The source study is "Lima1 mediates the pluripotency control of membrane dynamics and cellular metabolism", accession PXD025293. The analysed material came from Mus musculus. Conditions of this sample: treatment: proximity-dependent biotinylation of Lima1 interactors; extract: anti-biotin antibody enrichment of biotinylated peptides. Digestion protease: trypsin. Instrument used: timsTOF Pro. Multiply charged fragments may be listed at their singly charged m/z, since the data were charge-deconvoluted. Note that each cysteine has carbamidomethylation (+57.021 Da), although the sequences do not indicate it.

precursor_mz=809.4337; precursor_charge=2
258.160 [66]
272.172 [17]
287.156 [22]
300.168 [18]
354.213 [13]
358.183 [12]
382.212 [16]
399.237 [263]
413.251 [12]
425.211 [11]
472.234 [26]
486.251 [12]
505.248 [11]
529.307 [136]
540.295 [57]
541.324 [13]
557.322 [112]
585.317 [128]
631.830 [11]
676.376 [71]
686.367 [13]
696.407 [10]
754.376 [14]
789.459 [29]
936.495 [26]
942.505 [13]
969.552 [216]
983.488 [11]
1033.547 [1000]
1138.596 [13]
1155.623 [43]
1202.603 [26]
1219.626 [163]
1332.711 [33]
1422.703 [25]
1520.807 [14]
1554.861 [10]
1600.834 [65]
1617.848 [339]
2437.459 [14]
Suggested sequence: WVLWPM[Oxidation]LFPVASR - secure
Molecular formula: C80H116N18O16S | From protein: Putative helicase MOV-10 (Mov10, P23249) | Position in protein: 468-480 | Organism: Mus musculus | Neutral mass: 1616.853 Da
Fragment annotation: a2 = 258.160, int. LW = 300.168, b3 = 399.237, int. PM[Oxidation]LF = 505.248, y5 = 529.307, a4 = 557.322, b4 = 585.317, y6 = 676.376, y7 = 789.459, y8 = 936.495, y9-CH4SO = 969.552, y9 = 1033.547, y10-CH4SO = 1155.623, y10-NH3 = 1202.603, y10 = 1219.626, y11 = 1332.711, prec = 1617.848